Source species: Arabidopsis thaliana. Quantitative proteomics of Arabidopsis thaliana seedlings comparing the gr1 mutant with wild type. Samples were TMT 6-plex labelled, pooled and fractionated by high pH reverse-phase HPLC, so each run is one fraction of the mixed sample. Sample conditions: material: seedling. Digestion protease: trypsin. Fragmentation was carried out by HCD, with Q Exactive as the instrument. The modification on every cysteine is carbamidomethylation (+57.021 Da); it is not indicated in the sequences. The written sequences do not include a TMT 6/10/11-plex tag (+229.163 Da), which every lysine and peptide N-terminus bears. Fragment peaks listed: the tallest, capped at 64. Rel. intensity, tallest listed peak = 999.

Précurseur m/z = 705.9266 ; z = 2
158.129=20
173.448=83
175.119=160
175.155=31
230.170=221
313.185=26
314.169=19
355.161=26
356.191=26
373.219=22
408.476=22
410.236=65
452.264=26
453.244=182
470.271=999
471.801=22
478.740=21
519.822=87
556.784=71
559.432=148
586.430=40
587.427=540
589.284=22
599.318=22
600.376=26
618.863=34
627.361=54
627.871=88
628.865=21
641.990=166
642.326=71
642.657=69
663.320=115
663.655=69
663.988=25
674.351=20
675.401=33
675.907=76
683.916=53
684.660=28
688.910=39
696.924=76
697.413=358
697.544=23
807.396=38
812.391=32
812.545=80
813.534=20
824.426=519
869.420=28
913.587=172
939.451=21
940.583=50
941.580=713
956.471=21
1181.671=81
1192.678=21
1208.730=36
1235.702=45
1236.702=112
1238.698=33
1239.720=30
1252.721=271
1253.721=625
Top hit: KPQEPPTR
Confidence: probable, 95%
Modifications: only the fixed ones
Chemical formula: C57[13C]8H109N15[15N]2O17
Share of listed intensity explained: 61%
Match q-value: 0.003
Neutral mass: 1409.839 Da
Annotation:
ion	m/z
y1	175.119
tag ion	230.170
int PQE	355.161
y3-NH3	356.191
y3	373.219
y4-H2O	452.264
y4-NH3	453.244
y4	470.271
b5++	519.822
a1	559.432
b1	587.427
y5	599.318
p-H2O++	696.924
p-NH3++	697.413
y7-NH3	807.396
b3	812.545
y7	824.426
a4	913.587
b4	941.580